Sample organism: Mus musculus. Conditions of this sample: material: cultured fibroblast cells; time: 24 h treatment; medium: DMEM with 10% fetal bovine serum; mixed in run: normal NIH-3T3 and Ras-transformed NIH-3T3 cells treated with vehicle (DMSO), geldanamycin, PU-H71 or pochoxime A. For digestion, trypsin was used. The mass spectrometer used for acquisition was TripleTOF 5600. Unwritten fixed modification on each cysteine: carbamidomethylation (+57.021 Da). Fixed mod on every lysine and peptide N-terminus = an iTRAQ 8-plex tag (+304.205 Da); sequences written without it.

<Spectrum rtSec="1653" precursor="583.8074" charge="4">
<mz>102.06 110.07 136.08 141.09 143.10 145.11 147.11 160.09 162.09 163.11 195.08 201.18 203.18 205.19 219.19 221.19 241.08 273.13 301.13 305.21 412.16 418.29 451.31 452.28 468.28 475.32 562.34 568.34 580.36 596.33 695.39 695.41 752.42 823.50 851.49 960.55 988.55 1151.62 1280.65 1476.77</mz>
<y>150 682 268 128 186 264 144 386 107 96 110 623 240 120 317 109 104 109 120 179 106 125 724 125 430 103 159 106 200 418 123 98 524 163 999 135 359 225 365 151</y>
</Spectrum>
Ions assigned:
102.06  E immonium
110.07  H immonium
136.08  Y immonium
273.13  int. HY-CO
301.13  int. HY
305.21  tag ion
451.31  y1
468.28  b1
562.34  y2-H2O
568.34  a2
580.36  y2
596.33  b2
695.39  b3
752.42  b4
823.50  a5
851.49  b5
960.55  a6
988.55  b6
1151.62  b7
1280.65  b8
1476.77  b10-H2O
Potential peptides:
  YQVGVHYELTEEEK: confident
Precursor mass error: -8.7 ppm; Backbone bonds with an ion: 10 of 13; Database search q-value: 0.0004; Source protein: Cytoplasmic dynein 1 heavy chain 1 (Dync1h1, Q9JHU4); Species: Mus musculus; Neutral mass: 2331.200 Da